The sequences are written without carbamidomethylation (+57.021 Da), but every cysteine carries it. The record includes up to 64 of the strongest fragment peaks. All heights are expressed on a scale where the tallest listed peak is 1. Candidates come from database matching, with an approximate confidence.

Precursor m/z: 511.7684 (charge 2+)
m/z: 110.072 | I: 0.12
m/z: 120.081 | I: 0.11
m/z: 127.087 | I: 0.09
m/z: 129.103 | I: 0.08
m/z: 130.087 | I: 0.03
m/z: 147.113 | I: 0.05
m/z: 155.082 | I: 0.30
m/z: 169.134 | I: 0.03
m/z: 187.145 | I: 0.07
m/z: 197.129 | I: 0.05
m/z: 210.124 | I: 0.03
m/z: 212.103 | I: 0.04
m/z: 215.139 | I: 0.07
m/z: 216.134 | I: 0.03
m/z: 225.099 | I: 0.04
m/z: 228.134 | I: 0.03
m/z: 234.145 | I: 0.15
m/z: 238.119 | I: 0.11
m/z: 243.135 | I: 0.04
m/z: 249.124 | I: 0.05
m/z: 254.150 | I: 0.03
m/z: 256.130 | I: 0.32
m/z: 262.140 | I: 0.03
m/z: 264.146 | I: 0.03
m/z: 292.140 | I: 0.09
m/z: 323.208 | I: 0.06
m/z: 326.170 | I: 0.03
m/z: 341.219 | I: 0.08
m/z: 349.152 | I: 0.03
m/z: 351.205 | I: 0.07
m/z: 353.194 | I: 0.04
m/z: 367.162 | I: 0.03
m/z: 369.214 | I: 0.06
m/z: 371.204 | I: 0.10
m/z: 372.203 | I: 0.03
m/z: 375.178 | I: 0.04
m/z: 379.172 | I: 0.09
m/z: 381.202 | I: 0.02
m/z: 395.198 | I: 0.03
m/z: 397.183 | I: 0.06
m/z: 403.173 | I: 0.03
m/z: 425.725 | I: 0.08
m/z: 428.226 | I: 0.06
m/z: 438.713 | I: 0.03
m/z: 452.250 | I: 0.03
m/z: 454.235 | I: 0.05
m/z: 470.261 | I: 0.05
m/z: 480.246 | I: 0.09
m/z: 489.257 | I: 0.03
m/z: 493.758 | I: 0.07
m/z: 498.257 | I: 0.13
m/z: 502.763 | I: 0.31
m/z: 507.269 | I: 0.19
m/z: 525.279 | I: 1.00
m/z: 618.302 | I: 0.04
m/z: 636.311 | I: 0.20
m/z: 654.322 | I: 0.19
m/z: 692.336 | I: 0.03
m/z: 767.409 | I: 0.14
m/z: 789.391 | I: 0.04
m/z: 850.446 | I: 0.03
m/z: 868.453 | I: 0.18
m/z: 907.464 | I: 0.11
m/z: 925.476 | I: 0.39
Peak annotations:
* 147.11 = y1+ +K
* 234.15 = y2+ +S
* 371.20 = y3+ +H
* 428.23 = y4+ +G
* 525.28 = y5+ +P
* 654.32 = y6+ +E
* 767.41 = y7+ +L
* 868.45 = y8+ +T
* 925.48 = y9+ +G
* 155.08 = b2+ +PG
* 256.13 = b3+ +T
* 369.21 = b4+ +L
* 498.26 = b5+ +E
* 789.39 = b8+ +PGH
* 395.20 = b8++
* 438.71 = b9++ +S
* 129.10 = y1-H2O+
* 130.09 = y1-NH3+
* 216.13 = y2-H2O+
* 353.19 = y3-H2O+
* 507.27 = y5-H2O+
* 636.31 = y6-H2O+
* 850.45 = y8-H2O+
* 425.73 = y8-H2O++
* 907.46 = y9-H2O+
* 454.24 = y9-H2O++
* 238.12 = b3-H2O+
* 351.21 = b4-H2O+
* 480.25 = b5-H2O+
* 127.09 = a2+
* 228.13 = a3+
* 341.22 = a4+
* 470.26 = a5+
* 502.76 = parent-H2O++
* 187.15 = int(TL-CO)
* 197.13 = int(TL-H2O)
* 215.14 = int(TL)
* 225.10 = int(HS)
* 243.14 = int(LE)
* 292.14 = int(PGH)
* 379.17 = int(PGHS)
* 110.07 = H immonium
Likeliest peptide: PGTLEPGHSK
Confidence: almost certain, 99%
Next best: nothing close
Molecular formula: C44H71N13O15
Share of listed intensity explained: 86%
Backbone bonds with an ion: 9 of 9
Protein match: Myeloid cell surface antigen CD33 (CD33, P20138)
Precursor neutral mass: 1021.522 Da
Residues whose order the peaks leave open: none

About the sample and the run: Origin (species): Homo sapiens. How were the ions fragmented? By HCD.